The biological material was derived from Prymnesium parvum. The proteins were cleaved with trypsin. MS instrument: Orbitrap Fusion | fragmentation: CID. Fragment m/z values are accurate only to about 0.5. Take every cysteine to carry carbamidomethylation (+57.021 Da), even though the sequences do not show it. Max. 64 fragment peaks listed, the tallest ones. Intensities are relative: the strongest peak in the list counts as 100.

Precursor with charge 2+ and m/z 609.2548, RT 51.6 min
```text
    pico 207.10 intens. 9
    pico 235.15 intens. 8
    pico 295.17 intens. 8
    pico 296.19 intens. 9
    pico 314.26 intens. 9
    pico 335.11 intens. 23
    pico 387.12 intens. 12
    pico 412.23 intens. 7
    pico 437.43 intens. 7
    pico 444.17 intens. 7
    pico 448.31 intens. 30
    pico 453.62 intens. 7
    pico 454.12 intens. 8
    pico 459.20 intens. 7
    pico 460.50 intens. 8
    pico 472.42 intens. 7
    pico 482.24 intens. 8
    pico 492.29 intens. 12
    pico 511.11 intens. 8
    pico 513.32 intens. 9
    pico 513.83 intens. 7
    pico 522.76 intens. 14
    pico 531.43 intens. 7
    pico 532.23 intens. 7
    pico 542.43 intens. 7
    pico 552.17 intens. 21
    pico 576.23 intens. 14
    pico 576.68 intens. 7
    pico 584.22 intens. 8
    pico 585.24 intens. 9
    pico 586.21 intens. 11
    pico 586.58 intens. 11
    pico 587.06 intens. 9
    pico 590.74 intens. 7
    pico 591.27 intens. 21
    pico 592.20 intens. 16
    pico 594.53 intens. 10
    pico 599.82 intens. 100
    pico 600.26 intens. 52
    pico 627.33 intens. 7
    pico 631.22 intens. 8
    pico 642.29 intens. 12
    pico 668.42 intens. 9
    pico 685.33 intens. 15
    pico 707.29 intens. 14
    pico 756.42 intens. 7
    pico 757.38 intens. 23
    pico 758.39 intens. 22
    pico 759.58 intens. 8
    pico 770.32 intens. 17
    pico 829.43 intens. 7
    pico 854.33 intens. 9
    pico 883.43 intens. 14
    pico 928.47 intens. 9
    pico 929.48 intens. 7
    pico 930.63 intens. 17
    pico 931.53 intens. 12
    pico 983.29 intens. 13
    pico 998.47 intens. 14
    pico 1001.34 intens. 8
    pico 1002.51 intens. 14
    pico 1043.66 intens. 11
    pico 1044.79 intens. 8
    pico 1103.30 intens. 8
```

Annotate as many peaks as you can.
y2 +CR 335.11
y3 +L 448.31
y4 +Q 576.23
y5 +M 707.29
y6 +M(+15.99) 854.33
y7 +E 983.29
y7++ 492.29
b2 +AY 235.15
b4 +EM(+15.99) 511.11
b5 +M 642.29
b6 +Q 770.32
b7 +L 883.43
a2 207.10
prec-H2O++ 599.82

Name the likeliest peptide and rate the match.
AYEM(+15.99)MQLCR, 0.99

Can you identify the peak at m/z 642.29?
mz=642.29; ion=b5; description=the first 5 residues (AYEMM), charge 1+

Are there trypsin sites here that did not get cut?
No missed cleavages.

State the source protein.
Transketolase-like pyrimidine-binding domain-containing protein (AB1Y20_007829, A0AB34ISY3), residues 103 to 111.

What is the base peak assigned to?
m/z 599.82 is due to prec-H2O++, that is, the whole peptide after loss of water.